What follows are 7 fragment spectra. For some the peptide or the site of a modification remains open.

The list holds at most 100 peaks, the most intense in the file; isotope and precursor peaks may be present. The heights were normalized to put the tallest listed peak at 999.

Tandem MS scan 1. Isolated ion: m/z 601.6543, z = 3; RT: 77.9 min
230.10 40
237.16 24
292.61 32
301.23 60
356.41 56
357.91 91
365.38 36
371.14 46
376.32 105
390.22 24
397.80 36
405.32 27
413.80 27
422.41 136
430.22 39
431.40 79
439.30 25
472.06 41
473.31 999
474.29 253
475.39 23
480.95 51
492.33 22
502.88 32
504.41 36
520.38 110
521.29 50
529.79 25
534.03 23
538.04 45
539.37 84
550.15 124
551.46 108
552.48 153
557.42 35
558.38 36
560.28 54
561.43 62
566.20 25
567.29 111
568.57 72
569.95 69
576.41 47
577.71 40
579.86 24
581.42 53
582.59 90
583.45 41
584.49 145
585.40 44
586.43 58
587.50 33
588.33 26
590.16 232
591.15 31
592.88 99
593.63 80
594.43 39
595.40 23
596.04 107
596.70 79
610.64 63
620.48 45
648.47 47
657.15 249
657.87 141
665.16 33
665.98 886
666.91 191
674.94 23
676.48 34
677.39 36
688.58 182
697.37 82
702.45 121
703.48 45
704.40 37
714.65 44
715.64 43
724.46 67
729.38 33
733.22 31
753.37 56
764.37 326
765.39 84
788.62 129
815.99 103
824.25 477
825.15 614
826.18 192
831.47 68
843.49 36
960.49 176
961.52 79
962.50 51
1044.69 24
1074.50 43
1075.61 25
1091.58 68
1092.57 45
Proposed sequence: [TMT6plex]-N[Deamidated]GSMGSPVNQQPK[TMT6plex] - secure, 98%
Mods: a TMT 6/10/11-plex tag on the N-terminus, deamidation on N1 and a TMT 6/10/11-plex tag on K13
Molecular formula: C70[13C]8H129N19[15N]2O25S
Calculated monoisotopic mass: 1801.9398 Da
Source protein: Protein FAM219A (FAM219A, Q8IW50)
Protein's organism: Homo sapiens
Interpreted peaks: y2 at 473.31, b11^2+ at 665.98, b6 at 764.37, y2 M+1 at 474.29, b8 at 960.49, y10^2+ at 657.87, b7-H2O^2+ or y5^2+ at 422.41, y7^2+ at 520.38, p-H2O^3+ at 596.04, y1 at 376.32, b6 M+1 at 765.39, b8 M+1 at 961.52, b9 at 1074.50, b5 at 677.39, y4 at 729.38, b9 M+1 at 1075.61

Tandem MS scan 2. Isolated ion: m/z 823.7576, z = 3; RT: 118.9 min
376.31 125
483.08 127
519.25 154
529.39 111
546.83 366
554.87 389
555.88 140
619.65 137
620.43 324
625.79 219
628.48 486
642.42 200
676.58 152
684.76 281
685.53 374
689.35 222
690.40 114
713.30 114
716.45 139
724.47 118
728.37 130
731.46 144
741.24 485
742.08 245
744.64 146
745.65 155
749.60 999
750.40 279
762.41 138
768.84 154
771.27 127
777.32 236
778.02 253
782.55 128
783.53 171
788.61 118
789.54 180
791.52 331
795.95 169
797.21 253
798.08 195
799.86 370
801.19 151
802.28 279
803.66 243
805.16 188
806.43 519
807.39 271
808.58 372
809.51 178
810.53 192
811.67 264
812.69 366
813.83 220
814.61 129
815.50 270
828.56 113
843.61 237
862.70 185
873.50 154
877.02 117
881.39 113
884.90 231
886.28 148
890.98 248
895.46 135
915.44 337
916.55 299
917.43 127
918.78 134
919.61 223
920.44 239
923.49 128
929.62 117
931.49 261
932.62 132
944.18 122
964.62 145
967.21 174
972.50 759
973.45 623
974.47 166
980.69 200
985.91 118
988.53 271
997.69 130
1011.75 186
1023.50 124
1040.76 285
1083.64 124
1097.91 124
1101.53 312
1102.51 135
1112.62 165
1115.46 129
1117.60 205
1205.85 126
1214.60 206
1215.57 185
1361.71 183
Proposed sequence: [TMT6plex]-EGILGQH[Oxidation]QFLEGPEGIENTR - uncertain, 60% or something else - uncertain, 40%
Interpreted peaks: b11^2+ at 749.60, y9 at 972.50, b9^2+ at 628.48, b8^2+ at 554.87, y8 at 915.44, y10 at 1101.53, b17^2+ at 1040.76, b12^2+ at 778.02, b14^2+ at 890.98, b15^2+ at 919.61, y6 at 689.35, y11 at 1214.60, b4 at 642.42, b7 at 980.69, y11 M+1 at 1215.57, y12 at 1361.71, y13^2+ at 745.65, y4 at 519.25, y15^2+ at 886.28, y10 M+1 at 1102.51, y6 M+1 at 690.40, b3 at 529.39

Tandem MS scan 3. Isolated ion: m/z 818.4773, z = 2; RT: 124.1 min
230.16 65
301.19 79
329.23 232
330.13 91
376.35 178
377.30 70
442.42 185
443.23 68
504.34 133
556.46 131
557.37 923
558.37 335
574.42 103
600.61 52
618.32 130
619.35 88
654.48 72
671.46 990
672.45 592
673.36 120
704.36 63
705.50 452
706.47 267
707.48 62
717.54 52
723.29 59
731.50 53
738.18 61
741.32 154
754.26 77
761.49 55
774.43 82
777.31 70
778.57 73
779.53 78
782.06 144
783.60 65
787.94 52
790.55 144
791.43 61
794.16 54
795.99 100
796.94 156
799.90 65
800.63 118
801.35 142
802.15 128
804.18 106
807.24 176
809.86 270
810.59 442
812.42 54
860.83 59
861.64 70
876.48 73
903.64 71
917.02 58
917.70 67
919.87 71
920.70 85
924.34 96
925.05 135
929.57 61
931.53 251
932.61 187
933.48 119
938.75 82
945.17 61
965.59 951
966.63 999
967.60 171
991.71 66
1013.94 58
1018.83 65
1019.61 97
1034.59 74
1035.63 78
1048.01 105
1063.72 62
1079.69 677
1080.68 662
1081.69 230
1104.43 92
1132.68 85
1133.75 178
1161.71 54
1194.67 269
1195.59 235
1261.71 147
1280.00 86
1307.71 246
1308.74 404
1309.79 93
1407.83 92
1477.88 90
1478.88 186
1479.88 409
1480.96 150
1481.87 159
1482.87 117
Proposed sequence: [TMT6plex]-VLNN[Deamidated]FISNQK[TMT6plex] - favoured, 65% or [TMT6plex]-VLN[Deamidated]NFISNQK[TMT6plex] - outside chance, 30%
Source protein: Proliferation marker protein Ki-67 (MKI67, P46013)
Protein's organism: Homo sapiens
Interpreted peaks for the first candidate: b4 at 671.46, y6 at 965.59, y7 at 1080.68, y4 at 705.50, y8 at 1194.67, y4 M+1 at 706.47, b6 at 931.53, y9 at 1307.71, y8 M+1 at 1195.59, b1 at 329.23, y7 M+1 at 1081.69, b6 M+1 at 932.61, b2 at 442.42, y1 at 376.35, a5 at 790.55, y2 at 504.34, b3 at 556.46, y3 at 618.32, y5-H2O or b5-H2O at 800.63, b8 at 1132.68, a6 at 903.64, b2 M+1 at 443.23

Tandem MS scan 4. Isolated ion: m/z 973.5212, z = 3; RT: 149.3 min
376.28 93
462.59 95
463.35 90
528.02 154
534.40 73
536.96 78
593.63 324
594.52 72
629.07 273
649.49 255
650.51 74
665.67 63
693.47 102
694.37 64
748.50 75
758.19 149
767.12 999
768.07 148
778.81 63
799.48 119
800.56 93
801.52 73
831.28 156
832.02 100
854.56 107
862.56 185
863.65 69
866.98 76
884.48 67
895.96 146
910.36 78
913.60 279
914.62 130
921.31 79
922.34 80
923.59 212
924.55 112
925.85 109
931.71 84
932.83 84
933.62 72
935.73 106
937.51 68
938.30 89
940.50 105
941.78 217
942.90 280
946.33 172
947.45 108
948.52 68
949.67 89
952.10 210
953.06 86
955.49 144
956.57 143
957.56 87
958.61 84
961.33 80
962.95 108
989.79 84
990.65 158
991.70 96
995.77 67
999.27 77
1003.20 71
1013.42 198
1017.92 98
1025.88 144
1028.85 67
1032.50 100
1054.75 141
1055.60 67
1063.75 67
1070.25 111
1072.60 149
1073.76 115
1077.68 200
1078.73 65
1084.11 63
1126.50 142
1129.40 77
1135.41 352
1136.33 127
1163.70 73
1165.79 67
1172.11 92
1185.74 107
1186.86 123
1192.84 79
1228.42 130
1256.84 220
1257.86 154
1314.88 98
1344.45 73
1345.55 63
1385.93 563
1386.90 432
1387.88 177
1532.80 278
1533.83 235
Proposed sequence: [TMT6plex]-ILLSVVSMLAEPN[Deamidated]DESGANVDASK[TMT6plex] - probable, 85% or [TMT6plex]-ILLSVVSMLAEPNDESGANVDASK[TMT6plex] at M+1 - outside chance, 10%
Mods: a TMT 6/10/11-plex tag on the N-terminus, deamidation on N13 and a TMT 6/10/11-plex tag on K24
Molecular formula: C120[13C]8H214N28[15N]2O44S
Calculated monoisotopic mass: 2917.5360 Da
Source protein: Ubiquitin-conjugating enzyme E2 G2 (UBE2G2, P60604)
Protein's organism: Homo sapiens
Interpreted peaks for the first candidate: y13^2+ at 767.12, b11 at 1385.93, b11 M+1 at 1386.90, b20^2+ at 1135.41, b9^2+ at 593.63, y4 at 649.49, b10 at 1256.84, b7 at 941.78, y9 at 1077.68, y6 at 862.56, y8 at 990.65, b10 M+1 at 1257.86, b8-H2O at 1054.75, b13^2+ at 799.48, y14^2+ at 832.02, y8 M+1 at 991.70, y1 at 376.28, y2 at 463.35, y17^2+ at 989.79, y5 at 748.50, y4 M+1 at 650.51, y3 at 534.40, y6 M+1 at 863.65, b8-H2O M+1 at 1055.60, y9 M+1 at 1078.73

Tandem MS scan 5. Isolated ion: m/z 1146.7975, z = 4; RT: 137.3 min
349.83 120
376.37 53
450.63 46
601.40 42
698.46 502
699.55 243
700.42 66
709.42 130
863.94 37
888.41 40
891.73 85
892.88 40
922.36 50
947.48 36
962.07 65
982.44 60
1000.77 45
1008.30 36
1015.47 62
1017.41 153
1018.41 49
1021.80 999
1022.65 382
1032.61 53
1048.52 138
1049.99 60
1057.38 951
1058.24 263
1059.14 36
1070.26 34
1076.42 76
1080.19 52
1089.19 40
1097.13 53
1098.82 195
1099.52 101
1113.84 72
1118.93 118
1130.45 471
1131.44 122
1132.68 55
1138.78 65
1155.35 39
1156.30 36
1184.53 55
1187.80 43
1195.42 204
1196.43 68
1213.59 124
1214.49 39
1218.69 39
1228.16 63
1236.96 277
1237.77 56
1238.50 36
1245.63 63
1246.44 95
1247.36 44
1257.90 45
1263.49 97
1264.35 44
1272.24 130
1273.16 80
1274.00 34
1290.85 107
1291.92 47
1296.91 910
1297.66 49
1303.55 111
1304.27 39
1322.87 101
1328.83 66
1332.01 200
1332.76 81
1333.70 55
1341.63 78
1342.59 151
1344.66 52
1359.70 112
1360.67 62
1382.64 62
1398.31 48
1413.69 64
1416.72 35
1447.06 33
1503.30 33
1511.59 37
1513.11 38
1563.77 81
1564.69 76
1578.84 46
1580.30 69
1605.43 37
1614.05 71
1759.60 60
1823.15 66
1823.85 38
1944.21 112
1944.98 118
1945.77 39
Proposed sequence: [TMT6plex]-AY[Phospho]SQEEITQGFEETGDTLYAPYSTHFQLQNQPPQK[TMT6plex] - probable, 85% or [TMT6plex]-AYS[Phospho]QEEITQGFEETGDTLYAPYSTHFQLQNQPPQK[TMT6plex] - outside chance, 10%
Mods: a TMT 6/10/11-plex tag on the N-terminus, phosphorylation on Y2 and a TMT 6/10/11-plex tag on K35
Molecular formula: C196[13C]8H302N47[15N]2O69P
Calculated monoisotopic mass: 4583.1576 Da
Source protein: Retinoic acid-induced protein 3 (GPRC5A, Q8NFJ5)
Protein's organism: Homo sapiens
Interpreted peaks for the first candidate: y15^2+ at 1021.80, y4 at 698.46, b7 at 1130.45, b19^2+ or y19-H2O^2+ at 1236.96, y4 M+1 at 699.55, y18^2+ at 1195.42, y21^2+ at 1332.01, b17^2+ at 1098.82, b6 at 1017.41, b9-NH3 at 1342.59, b20^2+ at 1272.24, b8-H2O at 1213.59, b7 M+1 at 1131.44, y4^2+ at 349.83, y27^3+ at 1118.93, y14 at 1944.98, b31^2+ at 1944.21, b9 at 1359.70, y20^2+ at 1303.55, y21-H2O^2+ at 1322.87, b20-H2O^2+ or b20-NH3^2+ at 1263.49, y13^2+ at 891.73, b11 at 1563.77, b9-H2O at 1341.63, y17^2+ at 1138.78, y19^2+ at 1245.63, b9 M+1 at 1360.67, y1 at 376.37, b6 M+1 at 1018.41, y3 at 601.40, b5 at 888.41, b10 at 1416.72

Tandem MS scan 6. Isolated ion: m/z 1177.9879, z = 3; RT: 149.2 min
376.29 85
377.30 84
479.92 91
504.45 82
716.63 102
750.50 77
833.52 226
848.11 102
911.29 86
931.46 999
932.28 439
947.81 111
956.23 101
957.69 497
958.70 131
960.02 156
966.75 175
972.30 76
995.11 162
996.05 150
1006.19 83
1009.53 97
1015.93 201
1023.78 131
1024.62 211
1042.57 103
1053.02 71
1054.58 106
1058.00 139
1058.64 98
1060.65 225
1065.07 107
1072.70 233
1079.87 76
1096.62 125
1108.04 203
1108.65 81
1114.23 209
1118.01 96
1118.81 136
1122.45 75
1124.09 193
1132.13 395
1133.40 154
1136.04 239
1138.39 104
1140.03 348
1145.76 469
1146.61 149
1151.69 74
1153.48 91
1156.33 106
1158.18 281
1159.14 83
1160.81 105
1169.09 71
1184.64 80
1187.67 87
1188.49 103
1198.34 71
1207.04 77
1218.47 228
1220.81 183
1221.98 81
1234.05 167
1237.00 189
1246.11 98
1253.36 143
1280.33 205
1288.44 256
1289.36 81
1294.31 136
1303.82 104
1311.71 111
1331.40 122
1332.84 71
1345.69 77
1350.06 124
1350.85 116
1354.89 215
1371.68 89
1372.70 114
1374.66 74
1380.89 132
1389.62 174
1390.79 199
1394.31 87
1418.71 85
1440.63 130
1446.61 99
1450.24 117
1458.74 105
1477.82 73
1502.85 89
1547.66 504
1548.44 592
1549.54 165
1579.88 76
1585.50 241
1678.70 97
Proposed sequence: [TMT6plex]-K[TMT6plex]EGLAPPSPSLVS[Phospho]DLLSELNISEIQK[TMT6plex] - favoured, 65% or [TMT6plex]-K[TMT6plex]EGLAPPS[Phospho]PSLVSDLLSELNISEIQK[TMT6plex] - outside chance, 15% or something else - outside chance, 20%
Interpreted peaks for the first candidate: b5 at 957.69, p-H3PO4^3+ at 1145.76, y21^2+ at 1288.44, y5 at 833.52, y7 at 1060.65, b15^2+ at 1015.93, b19^2+ at 1237.00, b8-H2O at 1220.81, b15-H3PO4^2+ at 966.75, y10 at 1389.62, b5 M+1 at 958.70, y23-H3PO4^2+ at 1331.40, b6 at 1054.58, b2 at 716.63, y11 at 1502.85, b19-H3PO4^2+ at 1187.67, y1 at 376.29, y2 at 504.45, b8-H2O M+1 at 1221.98, b7 at 1151.69

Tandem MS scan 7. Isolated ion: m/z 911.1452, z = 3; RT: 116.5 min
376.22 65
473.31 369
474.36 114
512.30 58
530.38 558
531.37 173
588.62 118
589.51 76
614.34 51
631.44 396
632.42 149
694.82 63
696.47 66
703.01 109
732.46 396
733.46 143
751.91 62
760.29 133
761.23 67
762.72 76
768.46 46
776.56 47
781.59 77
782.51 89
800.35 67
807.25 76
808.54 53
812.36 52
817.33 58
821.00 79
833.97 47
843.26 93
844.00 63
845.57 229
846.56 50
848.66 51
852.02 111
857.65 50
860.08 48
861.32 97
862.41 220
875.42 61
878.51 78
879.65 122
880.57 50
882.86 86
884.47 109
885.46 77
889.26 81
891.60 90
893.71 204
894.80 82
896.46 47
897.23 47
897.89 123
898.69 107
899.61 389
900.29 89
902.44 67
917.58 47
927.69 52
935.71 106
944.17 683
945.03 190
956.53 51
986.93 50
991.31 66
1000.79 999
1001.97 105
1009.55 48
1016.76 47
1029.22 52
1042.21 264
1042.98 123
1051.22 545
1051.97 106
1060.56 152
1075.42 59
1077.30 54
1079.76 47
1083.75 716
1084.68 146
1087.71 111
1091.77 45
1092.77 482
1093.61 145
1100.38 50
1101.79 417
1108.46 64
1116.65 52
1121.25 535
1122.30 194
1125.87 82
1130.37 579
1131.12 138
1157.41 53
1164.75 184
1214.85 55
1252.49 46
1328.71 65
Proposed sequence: [TMT6plex]-TSHVEN[Deamidated]DYIDNPSLALTTGPK[TMT6plex] - uncertain, 55% or [TMT6plex]-TSHVENDYIDN[Deamidated]PSLALTTGPK[TMT6plex] - outside chance, 30%
Source protein: Protein sprouty homolog 4 (SPRY4, Q9C004)
Protein's organism: Homo sapiens
Interpreted peaks for the first candidate: b16^2+ at 1000.79, b15^2+ at 944.17, b19^2+ at 1130.37, y3 at 530.38, b17^2+ at 1051.22, b19-H2O^2+ at 1121.25, b18-H2O^2+ at 1092.77, b18^2+ at 1101.79, y5 at 732.46, y4 at 631.44, b14-H2O^2+ or y7-NH3 at 899.61, y2 at 473.31, b17-H2O^2+ at 1042.21, y6 at 845.57, y3 M+1 at 531.37, y4 M+1 at 632.42, y5 M+1 at 733.46, b11^2+ at 760.29, y2 M+1 at 474.36, b13^2+ at 852.02, b10^2+ at 703.01, y1 at 376.22, b12^2+ at 808.54, y9 at 1116.65, y6 M+1 at 846.56, y14^2+ at 860.08, y15^2+ at 917.58

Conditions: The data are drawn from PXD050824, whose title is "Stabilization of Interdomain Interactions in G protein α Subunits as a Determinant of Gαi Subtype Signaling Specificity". Species of origin: Homo sapiens. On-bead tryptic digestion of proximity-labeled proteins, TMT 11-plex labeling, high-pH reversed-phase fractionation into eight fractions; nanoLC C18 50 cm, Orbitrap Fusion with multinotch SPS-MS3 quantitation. The sample was digested using trypsin. The peptide ions were fragmented by CID; the mass spectrometer was Orbitrap Fusion. MS2 resolution: low (0.5 m/z tolerance).